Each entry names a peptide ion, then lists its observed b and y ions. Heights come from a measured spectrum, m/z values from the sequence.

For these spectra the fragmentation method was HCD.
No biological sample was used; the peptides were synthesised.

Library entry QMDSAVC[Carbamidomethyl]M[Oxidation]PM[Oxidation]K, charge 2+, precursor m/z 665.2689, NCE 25
(147.113, 0.090) y(1)
(260.106, 0.150) b(2)
(294.148, 0.020) y(2)
(349.637, 0.020) y(5)^2
(375.133, 0.080) b(3)
(391.201, 0.460) y(3)
(399.171, 0.050) y(6)^2
(434.690, 0.040) y(7)^2
(478.206, 0.060) y(8)^2
(533.202, 0.060) b(5)
(535.719, 0.030) y(9)^2
(538.236, 0.210) y(4)
(698.267, 1.000) y(5)
(797.335, 0.670) y(6)
(868.373, 0.290) y(7)
(939.337, 0.030) b(8)
(955.405, 0.180) y(8)
(1070.432, 0.340) y(9)
(1201.472, 0.040) y(10)

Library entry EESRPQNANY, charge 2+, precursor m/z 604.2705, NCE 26
(182.081, 0.420) y(1)
(259.092, 0.160) b(2)
(296.124, 0.680) y(2)
(346.124, 0.020) b(3)
(367.161, 0.090) y(3)
(421.194, 0.090) b(7)^2
(456.712, 0.320) b(8)^2
(481.204, 0.070) y(4)
(502.226, 0.320) b(4)
(513.734, 0.530) b(9)^2
(599.278, 0.020) b(5)
(706.315, 0.220) y(6)
(727.337, 0.230) b(6)
(841.380, 0.260) b(7)
(862.417, 0.050) y(7)
(912.417, 1.000) b(8)
(949.449, 0.260) y(8)
(1026.460, 0.410) b(9)

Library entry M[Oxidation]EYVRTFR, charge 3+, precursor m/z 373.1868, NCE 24
(175.119, 0.070) y(1)
(277.085, 0.020) b(2)
(290.172, 0.240) y(4)^2
(322.187, 0.050) y(2)
(339.706, 1.000) y(5)^2
(421.238, 0.930) y(6)^2
(423.235, 0.100) y(3)
(440.149, 0.010) b(3)
(485.759, 0.630) y(7)^2

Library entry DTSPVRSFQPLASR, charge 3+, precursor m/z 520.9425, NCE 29
(175.119, 0.030) y(1)
(217.082, 0.120) b(2)
(262.151, 0.020) y(2)
(272.166, 0.180) y(5)^2
(333.188, 0.120) y(3)
(446.272, 0.070) y(4)
(531.296, 0.040) y(9)^2
(543.325, 0.690) y(5)
(580.830, 0.060) y(10)^2
(629.357, 1.000) y(11)^2
(671.383, 0.030) y(6)
(672.873, 0.880) y(12)^2
(743.368, 0.010) b(7)
(890.437, 0.060) b(8)
(905.484, 0.020) y(8)
(1018.495, 0.050) b(9)

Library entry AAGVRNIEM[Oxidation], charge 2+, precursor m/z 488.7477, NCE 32
(143.081, 0.380) b(2)
(166.053, 1.000) y(1)
(200.103, 0.150) b(3)
(295.096, 0.120) y(2)
(299.171, 0.020) b(4)
(341.703, 0.010) b(7)^2
(408.180, 0.020) y(3)
(417.711, 0.010) y(7)^2
(453.229, 0.020) y(8)^2
(455.272, 0.090) b(5)
(569.315, 0.300) b(6)
(678.324, 0.250) y(5)
(682.399, 0.430) b(7)
(777.392, 0.080) y(6)
(811.442, 0.960) b(8)
(834.414, 0.810) y(7)
(905.451, 0.120) y(8)

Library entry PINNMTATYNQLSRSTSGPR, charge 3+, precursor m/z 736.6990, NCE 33
(175.119, 0.064) y(1)
(211.144, 0.181) b(2)
(325.187, 0.160) b(3)
(416.225, 0.021) y(4)
(439.230, 0.085) b(4)
(570.270, 0.053) b(5)
(601.815, 0.043) y(11)^2
(604.305, 0.021) y(6)
(683.347, 0.074) y(12)^2
(733.871, 0.149) y(13)^2
(769.390, 0.298) y(14)^2
(819.913, 0.724) y(15)^2
(846.412, 0.011) b(15)^2
(885.434, 0.245) y(16)^2
(942.455, 0.319) y(17)^2
(968.963, 0.011) b(18)^2
(999.477, 1.000) y(18)^2
(1056.019, 0.223) y(19)^2

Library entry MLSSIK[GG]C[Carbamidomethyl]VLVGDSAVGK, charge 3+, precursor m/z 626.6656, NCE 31
(147.113, 0.190) y(1)
(204.134, 0.250) y(2)
(245.132, 0.390) b(2)
(303.203, 0.140) y(3)
(332.164, 0.080) b(3)
(374.240, 0.070) y(4)
(419.196, 0.060) b(4)
(461.272, 0.160) y(5)
(532.280, 0.070) b(5)
(576.299, 0.100) y(6)
(633.320, 1.000) y(7)
(673.858, 0.190) y(12)^2
(730.401, 0.040) y(13)^2
(732.389, 0.750) y(8)
(817.433, 0.240) y(15)^2
(845.473, 0.460) y(9)
(873.975, 0.050) y(16)^2
(944.541, 0.130) y(10)
(1033.517, 0.120) b(8)
(1104.572, 0.220) y(11)
(1146.601, 0.060) b(9)
(1346.710, 0.040) y(12)

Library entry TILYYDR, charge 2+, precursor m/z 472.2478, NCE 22
(175.119, 0.020) y(1)
(215.139, 0.340) b(2)
(328.223, 0.060) b(3)
(365.182, 0.060) y(5)^2
(453.209, 0.100) y(3)
(616.273, 0.280) y(4)
(729.357, 1.000) y(5)

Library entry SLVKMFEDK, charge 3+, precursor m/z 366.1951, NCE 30
(147.113, 0.230) y(1)
(201.123, 0.210) b(2)
(262.140, 0.510) y(2)
(391.182, 0.250) y(3)
(399.197, 0.290) y(6)^2
(448.731, 0.120) y(7)^2
(538.251, 0.380) y(4)
(559.327, 0.020) b(5)
(669.291, 1.000) y(5)
(797.386, 0.370) y(6)
(896.455, 0.020) y(7)

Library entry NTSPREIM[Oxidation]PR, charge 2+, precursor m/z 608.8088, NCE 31
(175.119, 0.797) y(1)
(216.098, 1.000) b(2)
(272.172, 0.797) y(2)
(409.221, 0.076) y(6)^2
(457.747, 0.329) y(7)^2
(501.263, 0.279) y(8)^2
(532.291, 0.367) y(4)
(551.787, 0.114) y(9)^2
(556.284, 0.279) b(5)
(661.334, 0.139) y(5)
(685.326, 0.583) b(6)
(798.410, 0.139) b(7)
(914.488, 0.152) y(7)
(945.446, 0.987) b(8)
(1001.520, 0.607) y(8)